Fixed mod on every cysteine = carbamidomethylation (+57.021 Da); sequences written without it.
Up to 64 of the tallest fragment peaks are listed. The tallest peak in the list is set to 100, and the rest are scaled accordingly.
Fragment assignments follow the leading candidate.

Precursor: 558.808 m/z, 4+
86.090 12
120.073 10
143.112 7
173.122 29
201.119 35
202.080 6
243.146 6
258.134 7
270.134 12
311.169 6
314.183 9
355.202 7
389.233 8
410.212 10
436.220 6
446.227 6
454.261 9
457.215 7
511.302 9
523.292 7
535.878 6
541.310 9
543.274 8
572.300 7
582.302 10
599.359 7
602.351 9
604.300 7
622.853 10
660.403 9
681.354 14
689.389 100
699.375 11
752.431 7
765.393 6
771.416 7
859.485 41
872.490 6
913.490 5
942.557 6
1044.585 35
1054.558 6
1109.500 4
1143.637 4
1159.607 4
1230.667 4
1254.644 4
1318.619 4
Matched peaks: 389.23 (y3), 602.35 (y5), 622.85 (y12^2+), 689.39 (y6), 699.38 (b8-H2O), 859.49 (y8), 1044.59 (y10), 1143.64 (y11)
Putative peptide: SILSSASATVATVGQGISNVIEK - 90%
From protein: Protein FAM114A2 (FAM114A2, Q9NRY5) | Neutral mass: 2231.203 Da | Stretches of unproven order: S1-A11, G14-Q15, G16-I17, N19-V20, I21-K23

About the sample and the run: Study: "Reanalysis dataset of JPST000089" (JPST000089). In terms of species, the sample is from Homo sapiens. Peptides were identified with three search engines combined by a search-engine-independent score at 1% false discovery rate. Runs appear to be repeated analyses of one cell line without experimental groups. Recorded for this sample: strain: TIG-120; material: dermal fibroblast cells. Enzyme used for proteolysis: trypsin. Mass spectrometer: TripleTOF 5600.